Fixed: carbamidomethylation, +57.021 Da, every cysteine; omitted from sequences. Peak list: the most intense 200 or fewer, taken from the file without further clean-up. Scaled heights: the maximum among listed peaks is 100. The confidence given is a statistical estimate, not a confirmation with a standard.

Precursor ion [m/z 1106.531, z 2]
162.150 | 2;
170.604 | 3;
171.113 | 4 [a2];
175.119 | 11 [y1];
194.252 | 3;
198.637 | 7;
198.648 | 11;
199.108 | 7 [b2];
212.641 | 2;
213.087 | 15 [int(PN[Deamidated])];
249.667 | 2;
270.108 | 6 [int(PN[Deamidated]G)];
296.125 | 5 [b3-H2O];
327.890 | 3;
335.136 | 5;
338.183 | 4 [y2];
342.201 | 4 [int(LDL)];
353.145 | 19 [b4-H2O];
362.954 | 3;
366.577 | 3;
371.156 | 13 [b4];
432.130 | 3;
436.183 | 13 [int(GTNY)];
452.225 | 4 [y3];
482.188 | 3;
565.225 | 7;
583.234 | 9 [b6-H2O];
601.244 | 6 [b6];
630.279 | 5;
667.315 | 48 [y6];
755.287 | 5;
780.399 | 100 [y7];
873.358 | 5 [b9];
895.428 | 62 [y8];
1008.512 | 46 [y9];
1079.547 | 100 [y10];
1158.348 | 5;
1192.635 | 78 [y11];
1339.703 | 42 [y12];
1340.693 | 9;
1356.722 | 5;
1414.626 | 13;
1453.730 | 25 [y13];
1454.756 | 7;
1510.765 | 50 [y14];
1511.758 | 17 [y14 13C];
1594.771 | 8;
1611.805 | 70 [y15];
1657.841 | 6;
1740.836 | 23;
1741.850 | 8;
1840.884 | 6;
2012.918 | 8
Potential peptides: {"TPN[Deamidated]GTETGNFLALDLGGTNYR": 0.98}
Molecular formula: C95H146N26O35
Share of listed intensity explained: 82%
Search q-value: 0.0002
Protein's organism: Schistosoma mansoni
Stretches of unproven order: T1-P2, N3-G4, T5-E6, G16-T18

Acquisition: The sample under study is from Schistosoma mansoni. Sample details: material: esophageal fragment; time: adult, 45 days after mouse infection. Proteins were digested with trypsin.